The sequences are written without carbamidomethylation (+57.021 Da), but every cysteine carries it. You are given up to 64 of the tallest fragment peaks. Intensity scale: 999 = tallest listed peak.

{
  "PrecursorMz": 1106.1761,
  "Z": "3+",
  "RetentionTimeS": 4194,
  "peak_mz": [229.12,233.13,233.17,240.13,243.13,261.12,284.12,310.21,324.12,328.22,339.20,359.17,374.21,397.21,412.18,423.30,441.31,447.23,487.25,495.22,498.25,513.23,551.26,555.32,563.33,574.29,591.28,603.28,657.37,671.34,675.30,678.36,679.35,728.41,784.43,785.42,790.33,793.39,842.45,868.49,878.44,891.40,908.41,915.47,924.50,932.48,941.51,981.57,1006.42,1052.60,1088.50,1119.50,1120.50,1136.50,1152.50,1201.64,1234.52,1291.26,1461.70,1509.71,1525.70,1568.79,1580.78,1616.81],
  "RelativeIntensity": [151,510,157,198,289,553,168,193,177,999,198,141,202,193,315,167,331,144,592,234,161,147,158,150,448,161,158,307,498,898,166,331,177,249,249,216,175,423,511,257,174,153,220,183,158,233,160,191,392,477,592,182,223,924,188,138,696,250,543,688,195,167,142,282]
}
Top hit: NPFSTQDTDLDLEM(+15.99)LAPYIPMDDDFQLR
Certainty: fairly confident
Molecular formula: C145H218N34O51S2
Error: +3.4 ppm
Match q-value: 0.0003
Organism: Homo sapiens
Order not fixed by the main ion series: N1-F3, S4-Q6, L12-A16, P17-I19, P20-M21, F25-R28
Labelled peaks:
563.33 → y4
678.36 → y5
793.39 → y6
908.41 → y7
1136.50 → y9
1509.71 → y12
359.17 → b3
675.30 → b6
790.33 → b7
891.40 → b8
1006.42 → b9
1119.50 → b10
1234.52 → b11
374.21 → internal PYI
1120.50 → b10 iso1

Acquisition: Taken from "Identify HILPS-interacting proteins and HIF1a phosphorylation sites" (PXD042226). Sampled organism(s): Homo sapiens. Recorded for this sample: material: in vitro kinase reaction (recombinant GST-HIF1a); treatment: kinase: PLK1 T210D (active). Protease: trypsin. Instrument and fragmentation method: Q Exactive, HCD.